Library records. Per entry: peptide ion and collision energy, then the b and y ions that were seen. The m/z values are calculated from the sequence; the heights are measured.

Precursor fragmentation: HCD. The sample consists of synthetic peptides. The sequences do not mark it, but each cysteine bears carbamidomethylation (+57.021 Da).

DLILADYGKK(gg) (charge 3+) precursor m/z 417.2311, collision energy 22
[229.118,64] (b(2)),[261.156,4] (y(1)),[305.171,5] (y(4)^2),[342.202,22] (b(3)),[362.685,2] (y(5)^2),[389.251,6] (y(2)),[398.203,18] (y(6)^2),[446.272,23] (y(3)),[454.745,59] (y(7)^2),[511.287,41] (y(8)^2)
[567.830,3] (y(9)^2),[609.336,26] (y(4)),[641.350,2] (b(6)),[724.362,59] (y(5)),[795.400,100] (y(6)),[908.484,19] (y(7))

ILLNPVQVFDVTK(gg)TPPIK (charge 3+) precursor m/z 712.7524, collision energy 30
[147.113,7] (y(1)),[227.175,85] (b(2)),[340.259,13] (b(3)),[357.250,6] (y(3)),[399.248,3] (y(6)^2),[449.771,9] (y(7)^2),[454.302,100] (y(4)),[499.306,4] (y(8)^2),[551.355,3] (b(5)),[555.350,20] (y(5))
[556.819,3] (y(9)^2),[630.353,3] (y(10)^2),[650.424,4] (b(6)),[743.917,8] (y(12)^2),[778.482,6] (b(7)),[793.451,5] (y(13)^2),[797.488,11] (y(6)),[841.977,88] (y(14)^2),[877.551,5] (b(8)),[890.504,7] (b(15)^2)
[898.536,30] (y(7)),[898.999,29] (y(15)^2),[955.541,14] (y(16)^2),[997.604,11] (y(8)),[1012.083,4] (y(17)^2),[1112.631,24] (y(9)),[1139.646,4] (b(10)),[1259.699,28] (y(10)),[1358.768,15] (y(11)),[1486.826,10] (y(12))

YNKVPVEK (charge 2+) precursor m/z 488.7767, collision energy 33
[147.113,39] (y(1)),[276.155,25] (y(2)),[278.114,17] (b(2)),[350.224,4] (y(6)^2),[375.224,6] (y(3)),[406.208,10] (b(3)),[407.245,16] (y(7)^2),[472.277,100] (y(4)),[505.277,21] (b(4)),[571.345,32] (y(5))
[699.440,26] (y(6)),[813.483,11] (y(7))

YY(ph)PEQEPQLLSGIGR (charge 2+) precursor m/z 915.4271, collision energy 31
[175.119,5] (y(1)),[232.140,8] (y(2)),[402.246,3] (y(4)),[407.100,33] (b(2)),[470.782,4] (y(9)^2),[489.278,19] (y(5)),[602.362,13] (y(6)),[712.381,57] (y(13)^2),[715.446,8] (y(7)),[833.895,3] (y(14)^2)
[843.505,3] (y(8)),[890.297,4] (b(6)),[940.557,100] (y(9)),[1069.600,22] (y(10)),[1197.659,20] (y(11)),[1326.701,4] (y(12)),[1423.754,37] (y(13))

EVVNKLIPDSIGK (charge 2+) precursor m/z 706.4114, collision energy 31
[147.113,3] (y(1)),[204.134,14] (y(2)),[229.118,17] (b(2)),[317.218,3] (y(3)),[328.187,3] (b(3)),[342.208,7] (b(6)^2),[404.250,12] (y(4)),[485.800,2] (y(9)^2),[519.277,3] (y(5)),[542.822,17] (y(10)^2)
[570.325,5] (b(5)),[592.356,28] (y(11)^2),[616.330,100] (y(6)),[641.890,1] (y(12)^2),[683.409,6] (b(6)),[729.414,36] (y(7)),[796.493,7] (b(7)),[842.498,42] (y(8)),[1084.636,16] (y(10)),[1183.704,6] (y(11))

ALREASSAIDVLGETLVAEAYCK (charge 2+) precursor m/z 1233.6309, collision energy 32
[147.113,14] (y(1)),[307.143,100] (y(2)),[341.230,5] (b(3)),[470.207,67] (y(3)),[470.272,10] (b(4)),[541.244,67] (y(4)),[557.299,19] (b(11)^2),[613.841,14] (b(12)^2),[628.341,10] (b(6)),[642.351,10] (b(13)^2)
[670.286,38] (y(5)),[706.873,10] (b(14)^2),[741.324,86] (y(6)),[757.396,14] (b(15)^2),[786.410,14] (b(8)),[813.938,10] (b(16)^2),[840.392,24] (y(7)),[898.991,5] (b(18)^2),[899.495,33] (b(9)),[953.476,19] (y(8))
[1014.521,95] (b(10)),[1054.524,19] (y(9)),[1113.590,38] (b(11)),[1183.566,5] (y(10)),[1226.674,43] (b(12)),[1240.588,24] (y(11)),[1283.695,10] (b(13)),[1353.672,14] (y(12)),[1412.738,19] (b(14)),[1452.740,14] (y(13))
[1513.786,10] (b(15)),[1567.767,10] (y(14)),[1626.870,14] (b(16)),[1725.938,29] (b(17)),[1796.975,5] (b(18)),[1926.018,14] (b(19)),[1997.055,14] (b(20))